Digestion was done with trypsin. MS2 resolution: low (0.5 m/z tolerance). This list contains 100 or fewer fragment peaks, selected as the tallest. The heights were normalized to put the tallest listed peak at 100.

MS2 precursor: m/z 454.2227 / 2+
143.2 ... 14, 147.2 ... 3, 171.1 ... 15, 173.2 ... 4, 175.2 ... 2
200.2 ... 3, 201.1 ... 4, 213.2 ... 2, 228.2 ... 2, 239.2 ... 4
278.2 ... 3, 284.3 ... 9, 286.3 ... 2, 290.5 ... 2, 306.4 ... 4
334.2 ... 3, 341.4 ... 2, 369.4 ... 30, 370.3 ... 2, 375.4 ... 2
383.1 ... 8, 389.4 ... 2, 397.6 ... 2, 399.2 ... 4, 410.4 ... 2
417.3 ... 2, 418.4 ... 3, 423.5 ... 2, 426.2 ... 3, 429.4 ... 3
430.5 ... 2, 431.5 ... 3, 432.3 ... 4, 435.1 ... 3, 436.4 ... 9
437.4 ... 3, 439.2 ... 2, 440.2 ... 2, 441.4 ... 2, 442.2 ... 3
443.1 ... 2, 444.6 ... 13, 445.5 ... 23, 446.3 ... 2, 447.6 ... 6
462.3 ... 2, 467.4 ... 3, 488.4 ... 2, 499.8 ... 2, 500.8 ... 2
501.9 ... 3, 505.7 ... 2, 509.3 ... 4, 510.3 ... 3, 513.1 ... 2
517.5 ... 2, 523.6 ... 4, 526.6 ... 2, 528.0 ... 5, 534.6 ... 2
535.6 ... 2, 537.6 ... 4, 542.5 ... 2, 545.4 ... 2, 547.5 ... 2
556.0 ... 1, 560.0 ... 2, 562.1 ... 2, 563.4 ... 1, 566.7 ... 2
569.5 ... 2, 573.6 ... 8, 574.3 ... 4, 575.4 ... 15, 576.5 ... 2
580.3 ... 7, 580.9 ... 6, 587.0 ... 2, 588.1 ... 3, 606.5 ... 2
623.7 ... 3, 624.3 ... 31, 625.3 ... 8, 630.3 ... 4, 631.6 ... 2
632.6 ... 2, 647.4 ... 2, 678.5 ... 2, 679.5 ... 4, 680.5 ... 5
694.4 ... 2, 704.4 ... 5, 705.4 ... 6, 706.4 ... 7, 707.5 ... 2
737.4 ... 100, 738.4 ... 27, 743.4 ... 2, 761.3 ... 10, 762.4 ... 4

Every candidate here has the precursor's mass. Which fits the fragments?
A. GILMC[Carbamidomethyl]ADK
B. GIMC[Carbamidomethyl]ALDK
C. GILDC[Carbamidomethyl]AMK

Answer: C

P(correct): 0.99
Annotated peaks: 737.4: y6, 624.3: y5, 369.4: y6++, 738.4: y6 M+1, 445.5: p-H2O++, 171.1: b2, 143.2: a2, 761.3: b7, 284.3: b3, 625.3: y5 M+1, 509.3: y4, 630.3: b6, 762.4: b7 M+1, 278.2: y2, 147.2: y1